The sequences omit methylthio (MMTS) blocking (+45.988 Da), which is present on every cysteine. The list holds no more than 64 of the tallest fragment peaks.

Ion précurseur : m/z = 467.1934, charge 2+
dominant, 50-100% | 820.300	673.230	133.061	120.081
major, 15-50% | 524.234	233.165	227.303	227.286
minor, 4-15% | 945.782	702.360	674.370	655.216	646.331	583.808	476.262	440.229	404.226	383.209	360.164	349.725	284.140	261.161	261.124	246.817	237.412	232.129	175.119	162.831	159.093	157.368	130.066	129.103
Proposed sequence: IFCSICR
Estimated probability: 0.98
Molecular formula: C38H64N10O9S4; Calculated monoisotopic mass: 932.3741 Da; Precursor mass error: -1.9 ppm; Bond coverage: 4 of 6; Measured neutral mass: 932.372 Da
Fragment assignments: 673.230 -> y5 | 120.081 -> Imm-F | 820.300 -> y6 | 233.165 -> a2 | 524.234 -> y4 | 175.119 -> y1 | 261.161 -> b2 | 655.216 -> y5-H2O

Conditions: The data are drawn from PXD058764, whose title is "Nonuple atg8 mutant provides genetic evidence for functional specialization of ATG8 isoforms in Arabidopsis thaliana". Sample: Arabidopsis thaliana. Experimental condition: strain: Col-0; material: seedlings, 7-day-old; extract: streptavidin pull-down of biotinylated proteins, on-bead trypsin digest. Peptides were produced with trypsin as the protease. The fragmentation method was HCD, and the measurements were made on Orbitrap Exploris 480.